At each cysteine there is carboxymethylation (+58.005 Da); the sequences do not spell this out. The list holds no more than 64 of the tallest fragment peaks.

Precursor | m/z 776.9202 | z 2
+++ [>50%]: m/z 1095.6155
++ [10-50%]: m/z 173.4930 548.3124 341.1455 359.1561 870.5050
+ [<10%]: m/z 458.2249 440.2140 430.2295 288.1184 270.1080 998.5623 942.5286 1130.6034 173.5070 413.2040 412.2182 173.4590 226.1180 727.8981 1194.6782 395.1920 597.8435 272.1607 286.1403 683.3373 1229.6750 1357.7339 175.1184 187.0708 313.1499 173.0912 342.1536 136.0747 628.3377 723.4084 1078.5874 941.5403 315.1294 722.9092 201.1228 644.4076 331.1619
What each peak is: 175.12 y1, 644.41 y6, 870.51 y8, 941.54 y9, 998.56 y10, 1095.62 y11, 548.31 y11(2+), 1194.68 y12, 597.84 y12(2+), 187.07 b2, 288.12 b3, 359.16 b4, 458.22 b5, 683.34 b8, 1078.59 y11-17, 270.11 b3-18, 341.15 b4-18, 440.21 b5-18, 331.16 a4, 430.23 a5, 173.09 internal TA, 226.12 internal PGA, 272.16 internal TAV
Leading candidate: GETAVPGAPEALTALR - very strong, 99%
Monoisotopic mass: 1551.8257 Da
Cleavages seen: 9 of 15
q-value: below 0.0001

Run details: Sample: Sus scrofa. Experimental condition: material: vocal fold; treatment: native (not decellularized). The enzyme used for digestion was trypsin. Mass spectrometer: Orbitrap Fusion.